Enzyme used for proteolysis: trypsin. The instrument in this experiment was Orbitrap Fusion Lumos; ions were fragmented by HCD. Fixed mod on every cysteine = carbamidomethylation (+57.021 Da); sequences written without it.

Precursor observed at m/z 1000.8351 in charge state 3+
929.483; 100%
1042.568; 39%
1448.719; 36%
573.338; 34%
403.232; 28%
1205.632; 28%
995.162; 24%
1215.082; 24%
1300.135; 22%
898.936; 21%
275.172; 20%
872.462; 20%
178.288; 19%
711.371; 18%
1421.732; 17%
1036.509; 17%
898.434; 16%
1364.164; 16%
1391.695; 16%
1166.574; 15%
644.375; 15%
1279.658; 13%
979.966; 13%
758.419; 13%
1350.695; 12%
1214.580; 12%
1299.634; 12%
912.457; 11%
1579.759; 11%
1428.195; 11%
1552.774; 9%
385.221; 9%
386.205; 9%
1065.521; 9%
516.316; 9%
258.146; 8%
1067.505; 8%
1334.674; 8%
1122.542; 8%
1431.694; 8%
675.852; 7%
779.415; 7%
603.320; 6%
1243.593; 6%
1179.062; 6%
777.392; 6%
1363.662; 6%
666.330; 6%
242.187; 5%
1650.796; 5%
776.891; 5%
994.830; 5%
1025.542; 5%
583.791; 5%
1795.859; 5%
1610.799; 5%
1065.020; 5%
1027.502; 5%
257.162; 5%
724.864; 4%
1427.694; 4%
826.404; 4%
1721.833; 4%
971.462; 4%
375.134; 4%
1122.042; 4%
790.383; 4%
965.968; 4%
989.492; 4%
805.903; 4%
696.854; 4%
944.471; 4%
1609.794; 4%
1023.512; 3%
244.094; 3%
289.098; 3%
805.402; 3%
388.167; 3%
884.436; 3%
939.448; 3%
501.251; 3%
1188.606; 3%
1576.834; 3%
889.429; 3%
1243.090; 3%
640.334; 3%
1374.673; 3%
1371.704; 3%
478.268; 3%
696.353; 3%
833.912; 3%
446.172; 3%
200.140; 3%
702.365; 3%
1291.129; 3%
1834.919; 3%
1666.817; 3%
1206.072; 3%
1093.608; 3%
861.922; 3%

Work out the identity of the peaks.
- internal-GGE, 244.094
- y2-H2O, 257.162
- y2-NH3, 258.146
- y2, 275.172
- internal-CQ, 289.098
- internal-MGGE, 375.134
- y3-H2O, 385.221
- y3-NH3, 386.205
- internal-CQV, 388.167
- y3, 403.232
- b4, 478.268
- internal-LCQV, 501.251
- y4, 516.316
- y5, 573.338
- b10^2+, 583.791
- y11^2+, 603.320
- b11^2+, 640.334
- y6, 644.375
- b6, 666.330
- b12^2+, 675.852
- y13^2+, 696.353
- y13^2+ M+1, 696.854
- b13-H2O^2+, 702.365
- b13^2+, 711.371
- y14^2+, 724.864
- y7, 758.419
- b14^2+, 776.891
- b14^2+ M+1, 777.392
- b7, 779.415
- y15^2+, 790.383
- b15^2+, 805.402
- b15^2+ M+1, 805.903
- b16^2+, 833.912
- y8, 872.462
- b17-H2O^2+, 889.429
- b17^2+, 898.434
- b17^2+ M+1, 898.936
- y9-NH3, 912.457
- y9, 929.483
- b8, 939.448
- b18^2+, 979.966
- prec-H2O^3+, 994.830
- prec-NH3^3+, 995.162
- y10-NH3, 1025.542
- b19-H2O^2+, 1027.502
- b19^2+, 1036.509
- y10, 1042.568
- b20^2+, 1065.020
- b20^2+ M+1, 1065.521
- b9, 1067.505
- b21^2+, 1122.042
- b21^2+ M+1, 1122.542
- b10, 1166.574
- b22^2+, 1179.062
- y11-NH3, 1188.606
- y11, 1205.632
- b23-NH3^2+, 1206.072
- b23^2+, 1214.580
- b23^2+ M+1, 1215.082
- b24^2+, 1243.090
- b24^2+ M+1, 1243.593
- b11, 1279.658
- b25-NH3^2+, 1291.129
- b25^2+, 1299.634
- b25^2+ M+1, 1300.135
- y12, 1334.674
- b12, 1350.695
- b26^2+, 1363.662
- b26^2+ M+1, 1364.164
- y13-NH3, 1374.673
- y13, 1391.695
- b13, 1421.732
- b27^2+, 1427.694
- y27-NH3^2+, 1428.195
- y14-NH3, 1431.694
- y14, 1448.719
- b14, 1552.774
- y15, 1579.759
- b15, 1609.794
- b15 M+1, 1610.799
- y16, 1650.796
- b16, 1666.817
- y17, 1721.833
- b17, 1795.859
- y18, 1834.919

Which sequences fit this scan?
KYSVGMLCQVLAAMGGEYLGNNAGLQQK - high

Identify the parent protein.
Uncharacterized protein YffS (yffS, P76550), residues 171 to 198.

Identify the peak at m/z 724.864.
m/z 724.864 is assigned as y14^2+, that is, the last 14 residues (GGEYLGNNAGLQQK), charge 2+.

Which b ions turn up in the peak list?
b4, b6, b7, b8, b9, b10, b11, b12, b13, b14, b15, b16, b17, b18, b19, b20, b21, b22, b23, b24, b25, b26 and b27.

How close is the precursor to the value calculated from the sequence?
The error is +5.6 ppm, given a calculated m/z of 1000.8295.